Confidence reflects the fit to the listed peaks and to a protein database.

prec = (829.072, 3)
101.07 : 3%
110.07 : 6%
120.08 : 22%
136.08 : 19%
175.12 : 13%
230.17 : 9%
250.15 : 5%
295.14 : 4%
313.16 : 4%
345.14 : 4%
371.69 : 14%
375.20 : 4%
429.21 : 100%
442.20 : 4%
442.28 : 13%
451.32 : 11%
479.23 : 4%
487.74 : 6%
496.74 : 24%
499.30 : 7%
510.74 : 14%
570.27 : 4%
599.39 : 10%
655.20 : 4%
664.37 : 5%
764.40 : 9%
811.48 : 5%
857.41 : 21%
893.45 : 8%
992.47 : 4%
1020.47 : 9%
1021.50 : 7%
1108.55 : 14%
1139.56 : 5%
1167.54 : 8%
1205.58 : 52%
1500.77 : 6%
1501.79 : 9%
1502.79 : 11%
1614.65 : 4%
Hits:
1) (+304.21)-HGAGDDYFIPSQEFLEAER | 99%
Modifications: a TMTpro tag on the N-terminus | Explained intensity: 73% | Source protein: SPARC-like protein 1 (Sparcl1, P70663) | Position in protein: 343-361 | Protein's organism: Mus musculus | Order not shown by the fragments: A3-D5, F14-E16, A17-E18
Peak annotations: 175.12 (y_1 +R) | 375.20 (y_3 +AE) | 764.40 (y_6 +FLE) | 893.45 (y_7 +E) | 1021.50 (y_8 +Q) | 1108.55 (y_9 +S) | 1205.58 (y_10 +P) | 442.28 (b_1 +(+304.21)-H) | 499.30 (b_2 +G) | 250.15 (b_2²⁺) | 371.69 (b_5²⁺ +AGD) | 857.41 (b_6 +D) | 429.21 (b_6²⁺) | 1020.47 (b_7 +Y) | 510.74 (b_7²⁺) | 1167.54 (b_8 +F) | 345.14 (internal SQE) | 101.07 (immonium Q) | 110.07 (immonium H) | 120.08 (immonium F) | 136.08 (immonium Y)

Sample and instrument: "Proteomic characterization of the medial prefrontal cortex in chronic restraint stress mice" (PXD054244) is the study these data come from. Species: Mus musculus. The sample: material: medial prefrontal cortex. The protease used was trypsin. MS instrument: Orbitrap Fusion Lumos.